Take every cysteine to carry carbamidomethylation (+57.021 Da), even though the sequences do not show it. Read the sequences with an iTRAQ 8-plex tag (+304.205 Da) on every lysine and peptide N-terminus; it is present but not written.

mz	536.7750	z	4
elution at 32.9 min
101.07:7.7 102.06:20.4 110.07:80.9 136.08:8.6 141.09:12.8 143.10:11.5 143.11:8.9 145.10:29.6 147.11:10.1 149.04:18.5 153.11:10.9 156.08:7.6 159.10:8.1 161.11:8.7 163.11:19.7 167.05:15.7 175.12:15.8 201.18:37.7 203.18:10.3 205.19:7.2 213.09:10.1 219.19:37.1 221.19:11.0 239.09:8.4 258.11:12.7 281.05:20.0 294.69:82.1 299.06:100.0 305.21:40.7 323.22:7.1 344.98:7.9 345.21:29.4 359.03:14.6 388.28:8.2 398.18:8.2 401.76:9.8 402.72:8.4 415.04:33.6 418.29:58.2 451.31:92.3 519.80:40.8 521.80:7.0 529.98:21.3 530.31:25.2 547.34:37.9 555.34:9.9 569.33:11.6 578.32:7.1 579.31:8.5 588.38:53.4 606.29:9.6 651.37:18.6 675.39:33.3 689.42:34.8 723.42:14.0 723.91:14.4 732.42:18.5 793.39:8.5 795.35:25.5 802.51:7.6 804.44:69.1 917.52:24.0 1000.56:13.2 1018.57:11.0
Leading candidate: unassigned
Neutral mass: 2143.071 Da

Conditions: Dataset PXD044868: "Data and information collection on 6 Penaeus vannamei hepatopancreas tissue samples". Organism of origin: Penaeus vannamei. The sample: material: hepatopancreas; treatment: white spot syndrome virus infection; time: 12 h post infection. The digesting enzyme was trypsin. Note that the instrument was Q Exactive HF.